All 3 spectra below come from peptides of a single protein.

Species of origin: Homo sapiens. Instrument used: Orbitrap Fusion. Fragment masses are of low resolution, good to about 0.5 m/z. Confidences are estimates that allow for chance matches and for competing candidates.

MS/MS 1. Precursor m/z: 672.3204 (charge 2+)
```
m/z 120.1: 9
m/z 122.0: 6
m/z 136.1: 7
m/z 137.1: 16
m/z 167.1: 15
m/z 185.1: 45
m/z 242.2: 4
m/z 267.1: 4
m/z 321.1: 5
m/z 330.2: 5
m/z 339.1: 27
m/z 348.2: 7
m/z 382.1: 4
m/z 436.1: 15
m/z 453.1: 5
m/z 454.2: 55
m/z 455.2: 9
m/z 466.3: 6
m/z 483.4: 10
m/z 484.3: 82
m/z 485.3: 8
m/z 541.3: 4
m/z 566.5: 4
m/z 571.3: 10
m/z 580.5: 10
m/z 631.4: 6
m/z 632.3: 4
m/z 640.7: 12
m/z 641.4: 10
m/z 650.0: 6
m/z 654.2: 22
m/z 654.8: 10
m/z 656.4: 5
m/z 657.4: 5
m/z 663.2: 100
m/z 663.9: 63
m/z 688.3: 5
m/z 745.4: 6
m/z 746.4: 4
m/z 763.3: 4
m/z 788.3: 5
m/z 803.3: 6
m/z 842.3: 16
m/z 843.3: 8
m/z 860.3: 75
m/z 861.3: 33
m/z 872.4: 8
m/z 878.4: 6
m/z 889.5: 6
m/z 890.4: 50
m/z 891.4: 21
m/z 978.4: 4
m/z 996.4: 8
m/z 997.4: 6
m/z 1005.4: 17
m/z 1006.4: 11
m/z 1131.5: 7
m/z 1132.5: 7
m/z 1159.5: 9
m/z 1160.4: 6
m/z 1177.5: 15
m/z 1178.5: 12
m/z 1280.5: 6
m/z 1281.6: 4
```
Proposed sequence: R[Label:13C(6)15N(4)]GDDSFGDK[Label:13C(6)15N(2)]YR[Label:13C(6)15N(4)]
Estimated confidence: 0.99
Could also be: none found
Annotation:
y1+: 185.1
y2+: 348.2
y3+: 484.3
y5+: 656.4
y6+: 803.3
y7+: 890.4
y8+: 1005.4
y10+: 1177.5
b3+: 339.1
b4+: 454.2
b5+: 541.3
b6+: 688.3
b7+: 745.4
b8+: 860.3
b9+: 996.4
b10+: 1159.5
y1-H2O+: 167.1
y2-H2O+: 330.2
y3-H2O+: 466.3
y7-H2O+: 872.4
b3-H2O+: 321.1
b4-H2O+: 436.1
b8-H2O+: 842.3
b9-H2O+: 978.4
b10-H2O++: 571.3
a10+: 1131.5
b10++ or y10-H2O++: 580.5
p-H2O++: 663.2
imm(F): 120.1
imm(Y): 136.1
b4+ M+1: 455.2
y3+ M+1: 485.3
b8+ M+1: 861.3
y7+ M+1: 891.4
b9+ M+1: 997.4
y8+ M+1: 1006.4
y10+ M+1: 1178.5

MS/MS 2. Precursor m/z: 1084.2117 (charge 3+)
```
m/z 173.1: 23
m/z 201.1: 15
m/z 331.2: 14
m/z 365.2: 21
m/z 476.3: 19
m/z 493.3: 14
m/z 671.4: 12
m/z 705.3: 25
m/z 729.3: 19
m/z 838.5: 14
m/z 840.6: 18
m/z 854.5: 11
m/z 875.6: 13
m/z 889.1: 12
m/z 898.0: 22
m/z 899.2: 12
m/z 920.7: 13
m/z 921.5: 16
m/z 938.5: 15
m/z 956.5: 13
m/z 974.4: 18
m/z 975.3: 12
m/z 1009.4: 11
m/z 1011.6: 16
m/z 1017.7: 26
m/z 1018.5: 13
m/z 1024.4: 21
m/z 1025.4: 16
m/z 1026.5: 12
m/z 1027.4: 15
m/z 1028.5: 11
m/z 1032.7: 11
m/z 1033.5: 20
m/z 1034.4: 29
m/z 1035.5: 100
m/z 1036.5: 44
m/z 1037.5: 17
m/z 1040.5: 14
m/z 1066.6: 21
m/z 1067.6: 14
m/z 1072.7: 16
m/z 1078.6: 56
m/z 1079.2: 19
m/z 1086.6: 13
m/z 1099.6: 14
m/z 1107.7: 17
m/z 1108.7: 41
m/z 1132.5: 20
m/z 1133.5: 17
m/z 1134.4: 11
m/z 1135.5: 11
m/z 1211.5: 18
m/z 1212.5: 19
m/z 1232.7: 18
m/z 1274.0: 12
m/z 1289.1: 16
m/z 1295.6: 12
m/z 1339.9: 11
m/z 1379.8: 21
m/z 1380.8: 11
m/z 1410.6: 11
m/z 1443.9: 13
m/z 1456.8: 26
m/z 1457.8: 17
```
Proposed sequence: SLENETLNK[Label:13C(6)15N(2)]EEDC[Carbamidomethyl]HSPTSK[Label:13C(6)15N(2)]PPK[Label:13C(6)15N(2)]PDQPLK[Label:13C(6)15N(2)]
Estimated confidence: 0.99
Could also be: none found
Annotation:
y3+: 365.2
y4+: 493.3
y6+: 705.3
y8+: 938.5
y9+: 1035.5
y13+: 1456.8
y19++: 1107.7
y21++: 1232.7
y22++: 1289.1
y23++: 1339.9
b2+: 201.1
b11+: 1295.6
b12+: 1410.6
b14++: 854.5
b15++: 898.0
b18++: 1040.5
b19++: 1108.7
b22++: 1274.0
b24++: 1379.8
b25++: 1443.9
y4-NH3+: 476.3
a2+: 173.1
y26+++ or y9-H2O+: 1017.7
p-H2O+++: 1078.6
y9+ M+1: 1036.5
y13+ M+1: 1457.8

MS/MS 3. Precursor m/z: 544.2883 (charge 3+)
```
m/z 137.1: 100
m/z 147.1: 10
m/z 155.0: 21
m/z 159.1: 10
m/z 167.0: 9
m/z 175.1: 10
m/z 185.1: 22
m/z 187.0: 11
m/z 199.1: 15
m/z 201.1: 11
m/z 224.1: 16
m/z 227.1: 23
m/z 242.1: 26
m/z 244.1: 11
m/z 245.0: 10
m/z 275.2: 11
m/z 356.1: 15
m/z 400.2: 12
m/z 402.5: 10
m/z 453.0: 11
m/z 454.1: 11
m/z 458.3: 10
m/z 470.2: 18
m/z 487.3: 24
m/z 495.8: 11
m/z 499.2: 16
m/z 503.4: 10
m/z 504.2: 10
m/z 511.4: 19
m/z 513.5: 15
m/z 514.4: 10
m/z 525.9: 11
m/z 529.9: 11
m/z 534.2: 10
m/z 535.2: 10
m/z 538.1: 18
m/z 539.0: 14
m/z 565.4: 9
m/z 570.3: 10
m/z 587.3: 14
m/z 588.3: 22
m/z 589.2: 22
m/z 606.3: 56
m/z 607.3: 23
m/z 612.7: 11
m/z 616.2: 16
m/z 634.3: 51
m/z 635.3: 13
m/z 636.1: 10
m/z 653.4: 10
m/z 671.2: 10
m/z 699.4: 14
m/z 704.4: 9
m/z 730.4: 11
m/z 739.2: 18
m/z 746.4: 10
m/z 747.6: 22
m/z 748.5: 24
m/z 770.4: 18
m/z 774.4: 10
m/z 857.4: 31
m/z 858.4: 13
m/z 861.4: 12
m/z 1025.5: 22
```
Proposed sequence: K[Label:13C(6)15N(2)]PEENPASK[Label:13C(6)15N(2)]FSSASK[Label:13C(6)15N(2)]
Estimated confidence: 0.99
Could also be: none found
Annotation:
y1+: 155.0
y2+: 242.1
y4+: 400.2
y5+: 487.3
y5++: 244.1
y6+: 634.3
y7+: 770.4
y8+: 857.4
y10+: 1025.5
y10++: 513.5
y11++: 570.3
y13++: 699.4
b5+: 606.3
b7+: 774.4
b8+: 861.4
y1-H2O+: 137.1
y2-H2O+: 224.1
y5-NH3+: 470.2
b5-NH3+: 589.2
b11++ or y6-H2O+: 616.2
b5+ M+1: 607.3
y6+ M+1: 635.3
y8+ M+1: 858.4

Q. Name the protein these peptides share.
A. Eukaryotic translation initiation factor 4B (EIF4B, P23588).

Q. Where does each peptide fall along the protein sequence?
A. RGDDSFGDKYR (215-225), SLENETLNKEEDCHSPTSKPPKPDQPLK (445-472), KPEENPASKFSSASK (578-592).

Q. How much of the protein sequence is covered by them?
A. 54 of 611 residues (9%).